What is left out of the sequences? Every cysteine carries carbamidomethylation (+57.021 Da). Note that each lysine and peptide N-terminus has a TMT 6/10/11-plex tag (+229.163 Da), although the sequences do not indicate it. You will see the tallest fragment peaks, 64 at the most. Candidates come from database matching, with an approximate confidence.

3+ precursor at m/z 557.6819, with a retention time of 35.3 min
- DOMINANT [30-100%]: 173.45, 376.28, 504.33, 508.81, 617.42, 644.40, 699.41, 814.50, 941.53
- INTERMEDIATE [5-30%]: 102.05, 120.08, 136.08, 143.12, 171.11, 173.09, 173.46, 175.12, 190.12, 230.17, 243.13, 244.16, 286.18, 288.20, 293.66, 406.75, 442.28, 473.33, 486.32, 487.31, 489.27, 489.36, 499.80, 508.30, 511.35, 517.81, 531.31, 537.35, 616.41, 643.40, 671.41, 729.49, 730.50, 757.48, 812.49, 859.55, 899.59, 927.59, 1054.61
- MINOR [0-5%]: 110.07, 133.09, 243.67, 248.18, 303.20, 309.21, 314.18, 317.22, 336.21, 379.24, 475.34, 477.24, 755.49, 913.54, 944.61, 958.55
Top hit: AMGPILEILQK (confidence 99%)
Mass error: +1.9 ppm | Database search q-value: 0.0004 | Protein: Uncharacterized protein C12orf60 (C12orf60, Q5U649) | Neutral mass: 1670.024 Da
Peak assignments: [(699.41, "b5"), (504.33, "y2"), (941.53, "b7"), (376.28, "y1"), (617.42, "y3"), (812.49, "b6"), (230.17, "intact tag"), (489.27, "b3"), (730.50, "y4"), (671.41, "a5"), (487.31, "y2-NH3"), (1054.61, "b8"), (859.55, "y5"), (102.05, "immonium E"), (244.16, "y2-NH3(2+)"), (486.32, "y2-H2O"), (913.54, "a7"), (309.21, "y3(2+)")]

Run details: Sample source (organism): Homo sapiens. Protease used: trypsin. Fragment spectra were generated by HCD and measured on Orbitrap Fusion.